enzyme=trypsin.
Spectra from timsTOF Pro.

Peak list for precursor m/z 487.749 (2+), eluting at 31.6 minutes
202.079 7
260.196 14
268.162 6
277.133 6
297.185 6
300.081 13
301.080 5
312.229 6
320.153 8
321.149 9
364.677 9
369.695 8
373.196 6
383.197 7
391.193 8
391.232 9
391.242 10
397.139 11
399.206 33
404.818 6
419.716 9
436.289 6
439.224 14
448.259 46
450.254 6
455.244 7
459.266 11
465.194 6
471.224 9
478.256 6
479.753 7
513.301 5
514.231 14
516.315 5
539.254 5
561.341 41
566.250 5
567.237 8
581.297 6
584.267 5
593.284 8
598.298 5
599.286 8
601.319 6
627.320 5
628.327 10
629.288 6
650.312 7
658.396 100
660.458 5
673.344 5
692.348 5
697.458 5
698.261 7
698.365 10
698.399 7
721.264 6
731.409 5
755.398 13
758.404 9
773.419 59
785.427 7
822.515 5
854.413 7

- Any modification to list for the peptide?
  None to report.

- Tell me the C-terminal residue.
  K (lysine).

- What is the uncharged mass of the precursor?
  973.483 Da. Working: subtract the proton mass 1.00728 from the m/z, then multiply by 2.

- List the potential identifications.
  SNDPLGMIK
Estimated probability: 0.99
Runners-up: none in contention

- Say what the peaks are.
  202.079 (b2); 260.196 (y2); 300.081 (b3-NH3); 391.242 (y3); 397.139 (b4-NH3); 399.206 (int PLGM); 448.259 (y4); 561.341 (y5); 566.250 (b6-H2O); 567.237 (b6-NH3); 584.267 (b6); 658.396 (y6); 755.398 (y7-H2O); 773.419 (y7)

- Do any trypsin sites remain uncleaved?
  None present.

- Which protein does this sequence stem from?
  UDP-N-acetylglucosamine--N-acetylmuramyl-(pentapeptide) pyrophosphoryl-undecaprenol N-acetylglucosamine transferase (murG, B8H091), residues 63 to 71.

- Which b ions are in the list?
  b2 and b6.

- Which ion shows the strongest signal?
  The signal at m/z 658.396 corresponds to y6, namely the last 6 residues (PLGMIK), charge 1+.